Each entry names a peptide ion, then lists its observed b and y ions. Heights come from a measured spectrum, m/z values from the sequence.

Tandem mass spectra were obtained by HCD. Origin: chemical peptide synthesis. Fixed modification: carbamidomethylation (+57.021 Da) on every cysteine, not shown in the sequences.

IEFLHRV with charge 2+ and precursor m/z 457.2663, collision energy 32
800.44 Th / 0.52 (y(6))
671.40 Th / 1.00 (y(5))
524.33 Th / 0.39 (y(4))
411.25 Th / 0.46 (y(3))
400.72 Th / 0.08 (y(6)++)
398.73 Th / 0.01 (b(6)++)
390.20 Th / 0.07 (b(3))
336.20 Th / 0.17 (y(5)++)
274.19 Th / 0.11 (y(2))
262.67 Th / 0.05 (y(4)++)
243.13 Th / 0.77 (b(2))
118.09 Th / 0.03 (y(1))

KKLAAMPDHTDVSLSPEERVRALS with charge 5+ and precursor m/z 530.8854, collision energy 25
829.94 Th / 0.02 (y(15)++)
779.42 Th / 0.05 (y(14)++)
754.40 Th / 0.05 (b(14)++)
737.37 Th / 0.04 (y(20)+++)
721.90 Th / 0.07 (y(13)++)
713.69 Th / 0.05 (y(19)+++)
697.86 Th / 0.12 (b(13)++)
672.37 Th / 0.21 (y(12)++)
670.01 Th / 1.00 (y(18)+++)
654.34 Th / 0.07 (b(12)++)
643.40 Th / 0.04 (b(6))
637.66 Th / 0.02 (y(17)+++)
628.85 Th / 0.20 (y(11)++)
604.81 Th / 0.07 (b(11)++)
599.31 Th / 0.04 (y(16)+++)
572.31 Th / 0.39 (y(10)++)
532.28 Th / 0.02 (b(15)+++)
528.79 Th / 0.41 (y(9)++)
512.36 Th / 0.07 (b(5))
496.77 Th / 0.04 (b(9)++)
465.57 Th / 0.04 (b(13)+++)
415.75 Th / 0.07 (y(7)++)
403.54 Th / 0.07 (b(11)+++)
381.88 Th / 0.05 (y(10)+++)
352.86 Th / 0.04 (y(9)+++)
322.20 Th / 0.16 (b(6)++)
256.68 Th / 0.02 (b(5)++)
129.10 Th / 0.02 (b(2)++)

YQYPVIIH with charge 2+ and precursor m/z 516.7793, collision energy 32
741.43 Th / 0.46 (y(6))
578.37 Th / 0.58 (y(5))
481.31 Th / 0.07 (y(4))
455.19 Th / 0.06 (b(3))
382.24 Th / 0.23 (y(3))
371.22 Th / 0.02 (y(6)++)
292.13 Th / 1.00 (b(2))
289.69 Th / 0.17 (y(5)++)
269.16 Th / 0.48 (y(2))
156.08 Th / 0.51 (y(1))

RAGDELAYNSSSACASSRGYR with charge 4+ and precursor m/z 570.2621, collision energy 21
990.46 Th / 0.03 (b(9))
876.42 Th / 0.18 (b(8))
818.86 Th / 0.14 (y(15)++)
783.34 Th / 0.45 (y(14)++)
713.36 Th / 0.91 (b(7))
701.81 Th / 1.00 (y(13)++)
684.30 Th / 0.03 (y(19)+++)
644.79 Th / 0.85 (y(12)++)
642.32 Th / 0.42 (b(6))
601.27 Th / 0.66 (y(11)++)
557.76 Th / 0.41 (y(10)++)
539.25 Th / 0.24 (b(10)++)
529.24 Th / 0.25 (b(5))
522.56 Th / 0.27 (y(14)+++)
514.24 Th / 0.12 (y(9)++)
495.74 Th / 0.07 (b(9)++)
478.72 Th / 0.05 (y(8)++)
468.21 Th / 0.07 (y(13)+++)
438.71 Th / 0.14 (b(8)++)
430.19 Th / 0.03 (y(12)+++)
400.19 Th / 0.03 (b(4))
357.18 Th / 0.27 (b(7)++)
321.66 Th / 0.08 (b(6)++)
175.12 Th / 0.02 (y(1))

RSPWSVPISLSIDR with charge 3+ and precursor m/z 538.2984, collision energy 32
1010.54 Th / 0.03 (b(9))
923.51 Th / 0.04 (b(8))
900.51 Th / 0.83 (y(8))
803.46 Th / 0.23 (y(7))
713.37 Th / 0.84 (b(6))
690.38 Th / 1.00 (y(6))
685.38 Th / 0.51 (y(12)++)
614.30 Th / 0.49 (b(5))
603.35 Th / 0.16 (y(5))
527.27 Th / 0.04 (b(4))
490.26 Th / 0.25 (y(4))
450.76 Th / 0.40 (y(8)++)
405.72 Th / 0.03 (b(7)++)
403.23 Th / 0.06 (y(3))
307.66 Th / 0.02 (b(5)++)
290.15 Th / 0.02 (y(2))
264.14 Th / 0.01 (b(4)++)
175.12 Th / 0.12 (y(1))

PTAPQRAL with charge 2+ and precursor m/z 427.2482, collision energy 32
756.44 Th / 1.00 (y(7))
655.39 Th / 0.85 (y(6))
584.35 Th / 1.00 (y(5))
487.30 Th / 0.08 (y(4))
361.70 Th / 0.02 (b(7)++)
359.24 Th / 0.03 (y(3))
328.20 Th / 0.02 (y(6)++)
292.68 Th / 0.17 (y(5)++)
270.14 Th / 0.04 (b(3))
199.11 Th / 0.19 (b(2))
132.10 Th / 0.02 (y(1))

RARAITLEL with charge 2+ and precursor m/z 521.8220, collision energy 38
911.54 Th / 0.03 (b(8))
886.54 Th / 0.09 (y(8))
815.50 Th / 0.03 (y(7))
782.50 Th / 0.05 (b(7))
669.42 Th / 0.05 (b(6))
568.37 Th / 0.02 (b(5))
456.27 Th / 1.00 (b(8)++)
455.28 Th / 0.02 (b(4))
443.77 Th / 0.09 (y(8)++)
391.75 Th / 0.30 (b(7)++)
384.25 Th / 0.05 (b(3))
374.23 Th / 0.07 (y(3))
335.21 Th / 0.36 (b(6)++)
284.69 Th / 0.09 (b(5)++)
261.14 Th / 0.14 (y(2))
228.15 Th / 0.16 (b(2))
132.10 Th / 0.35 (y(1))

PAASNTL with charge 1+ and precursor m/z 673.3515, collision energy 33
576.30 Th / 0.05 (y(6))
542.26 Th / 0.25 (b(6))
505.26 Th / 0.08 (y(5))
441.21 Th / 0.34 (b(5))
434.22 Th / 0.05 (y(4))
347.19 Th / 0.05 (y(3))
327.17 Th / 0.55 (b(4))
240.13 Th / 1.00 (b(3))
233.15 Th / 0.17 (y(2))
169.10 Th / 0.79 (b(2))

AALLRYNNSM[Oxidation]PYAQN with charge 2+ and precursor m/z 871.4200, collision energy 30
1481.72 Th / 0.15 (b(13))
1410.68 Th / 0.12 (b(12))
1373.59 Th / 0.01 (y(11))
1150.57 Th / 1.00 (b(10))
1003.53 Th / 0.13 (b(9))
916.50 Th / 0.12 (b(8))
805.39 Th / 0.02 (b(14)++)
802.46 Th / 0.10 (b(7))
741.36 Th / 0.03 (b(13)++)
739.31 Th / 0.02 (y(6))
705.85 Th / 0.03 (b(12)++)
688.41 Th / 0.03 (b(6))
624.31 Th / 0.02 (b(11)++)
592.27 Th / 0.52 (y(5))
575.79 Th / 0.09 (b(10)++)
525.35 Th / 0.11 (b(5))
502.27 Th / 0.04 (b(9)++)
495.22 Th / 0.02 (y(4))
332.16 Th / 0.31 (y(3))
261.12 Th / 0.39 (y(2))
256.17 Th / 0.06 (b(3))
143.08 Th / 0.02 (b(2))
133.06 Th / 0.02 (y(1))

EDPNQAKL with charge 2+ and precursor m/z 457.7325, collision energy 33
785.42 Th / 0.04 (y(7))
670.39 Th / 0.73 (y(6))
573.34 Th / 0.41 (y(5))
459.29 Th / 0.12 (y(4))
456.17 Th / 0.02 (b(4))
335.70 Th / 1.00 (y(6)++)
331.23 Th / 0.24 (y(3))
260.20 Th / 0.28 (y(2))
245.08 Th / 0.16 (b(2))
132.10 Th / 0.21 (y(1))

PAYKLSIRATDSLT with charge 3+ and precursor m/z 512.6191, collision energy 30
1303.70 Th / 0.03 (b(12))
929.56 Th / 0.02 (b(8))
876.48 Th / 0.02 (y(8))
708.90 Th / 0.28 (b(13)++)
660.37 Th / 0.03 (b(6))
652.35 Th / 1.00 (b(12)++)
608.84 Th / 0.31 (b(11)++)
573.34 Th / 0.05 (b(5))
551.32 Th / 0.02 (b(10)++)
465.28 Th / 0.02 (b(8)++)
460.26 Th / 0.06 (b(4))
332.16 Th / 0.10 (b(3))
233.15 Th / 0.03 (y(2))
169.10 Th / 0.19 (b(2))
120.07 Th / 0.71 (y(1))